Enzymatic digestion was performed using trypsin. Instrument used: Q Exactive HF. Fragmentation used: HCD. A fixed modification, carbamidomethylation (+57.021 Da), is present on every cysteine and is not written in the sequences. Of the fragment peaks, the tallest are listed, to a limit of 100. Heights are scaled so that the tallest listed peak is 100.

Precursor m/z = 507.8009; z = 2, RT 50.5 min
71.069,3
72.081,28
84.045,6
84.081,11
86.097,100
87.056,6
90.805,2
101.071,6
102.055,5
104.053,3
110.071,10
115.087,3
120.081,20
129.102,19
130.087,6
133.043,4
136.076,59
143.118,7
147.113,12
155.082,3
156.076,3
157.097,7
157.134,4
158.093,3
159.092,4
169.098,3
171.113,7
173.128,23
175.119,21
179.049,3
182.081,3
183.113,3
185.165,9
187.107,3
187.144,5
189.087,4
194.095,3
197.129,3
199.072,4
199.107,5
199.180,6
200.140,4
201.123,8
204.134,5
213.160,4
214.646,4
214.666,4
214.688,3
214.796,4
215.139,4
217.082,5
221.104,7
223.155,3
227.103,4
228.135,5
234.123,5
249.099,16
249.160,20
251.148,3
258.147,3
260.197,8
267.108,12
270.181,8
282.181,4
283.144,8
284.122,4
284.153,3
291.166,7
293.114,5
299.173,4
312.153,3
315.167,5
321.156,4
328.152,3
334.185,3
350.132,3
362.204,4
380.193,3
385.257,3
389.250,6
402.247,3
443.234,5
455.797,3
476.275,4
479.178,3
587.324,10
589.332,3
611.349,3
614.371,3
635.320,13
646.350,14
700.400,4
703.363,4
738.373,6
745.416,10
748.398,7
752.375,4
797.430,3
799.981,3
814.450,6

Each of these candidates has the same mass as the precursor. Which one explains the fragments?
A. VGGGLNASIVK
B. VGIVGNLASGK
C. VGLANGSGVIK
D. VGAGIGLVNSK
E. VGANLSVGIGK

Which one? B, VGIVGNLASGK. Tally of matched b and y ions: 2 for A, 9 for B, 5 for C, 3 for D and 4 for E.

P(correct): 0.99
Assigned peaks: 72.081 is immonium V, 84.081 is immonium K-NH3, 86.097 is immonium L/I, 87.056 is immonium N, 129.102 is a2, 130.087 is y1-NH3, 147.113 is y1, 157.097 is b2, 187.107 is y2-NH3, 204.134 is y2, 270.181 is b3, 291.166 is y3, 299.173 is int. NLA, 315.167 is y7-NH3 2+, 362.204 is y4, 589.332 is y6, 646.350 is y7, 745.416 is y8